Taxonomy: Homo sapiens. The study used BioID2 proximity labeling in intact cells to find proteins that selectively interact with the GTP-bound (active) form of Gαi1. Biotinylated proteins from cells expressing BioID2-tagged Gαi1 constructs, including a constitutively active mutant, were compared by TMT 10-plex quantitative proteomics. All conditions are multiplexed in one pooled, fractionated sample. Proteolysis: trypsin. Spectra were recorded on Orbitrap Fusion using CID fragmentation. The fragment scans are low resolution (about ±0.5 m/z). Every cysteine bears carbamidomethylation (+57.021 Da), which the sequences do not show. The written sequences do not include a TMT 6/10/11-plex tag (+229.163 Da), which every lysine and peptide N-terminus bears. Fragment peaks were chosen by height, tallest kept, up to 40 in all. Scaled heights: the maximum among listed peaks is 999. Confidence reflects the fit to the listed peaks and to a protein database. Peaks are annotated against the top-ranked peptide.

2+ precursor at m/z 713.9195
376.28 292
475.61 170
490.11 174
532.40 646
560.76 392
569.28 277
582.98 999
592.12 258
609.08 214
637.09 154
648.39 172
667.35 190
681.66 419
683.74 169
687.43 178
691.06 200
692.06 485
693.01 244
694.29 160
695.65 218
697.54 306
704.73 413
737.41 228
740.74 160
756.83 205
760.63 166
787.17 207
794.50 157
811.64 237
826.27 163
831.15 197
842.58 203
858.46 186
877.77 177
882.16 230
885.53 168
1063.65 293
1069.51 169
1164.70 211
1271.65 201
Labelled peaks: 569.28 (y5); 842.58 (y7); 858.46 (b5); 704.73 (precursor-H2O++)
Top hit: ELLICPPVTR
How sure: 0.60
Also possible: none close
Observed mass: 1425.824 Da